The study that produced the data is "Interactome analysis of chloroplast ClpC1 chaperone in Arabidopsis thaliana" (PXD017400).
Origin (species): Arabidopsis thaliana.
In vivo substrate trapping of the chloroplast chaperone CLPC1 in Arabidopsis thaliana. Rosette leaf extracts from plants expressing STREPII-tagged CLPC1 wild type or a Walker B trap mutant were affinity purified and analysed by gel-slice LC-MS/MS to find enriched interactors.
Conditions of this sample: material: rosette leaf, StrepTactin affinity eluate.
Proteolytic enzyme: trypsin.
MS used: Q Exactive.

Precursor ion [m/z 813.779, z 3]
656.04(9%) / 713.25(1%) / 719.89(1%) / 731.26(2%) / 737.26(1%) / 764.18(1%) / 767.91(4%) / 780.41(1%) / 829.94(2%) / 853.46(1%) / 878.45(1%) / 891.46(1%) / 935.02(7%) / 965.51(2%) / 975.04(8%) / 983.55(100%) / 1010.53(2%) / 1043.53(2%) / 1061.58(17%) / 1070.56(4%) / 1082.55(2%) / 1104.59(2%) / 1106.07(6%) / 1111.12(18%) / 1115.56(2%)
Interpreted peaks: {"y14(2+)": 780.41, "y15(2+) +V": 829.94, "y17(2+) +PL": 935.02, "y18(2+) +P": 983.55, "y20(2+) +GV": 1061.58, "y21(2+) +V": 1111.12, "y18-17(2+)": 975.04}
Candidate: AM[Oxidation]VGVPPLVWSQTLEAAASRLAR (confidence 90%)
PTMs: oxidation on M2
Formula: C108H179N31O31S
Calculated monoisotopic mass: 2438.3104 Da
Explained intensity: 77%
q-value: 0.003
Precursor neutral mass: 2438.315 Da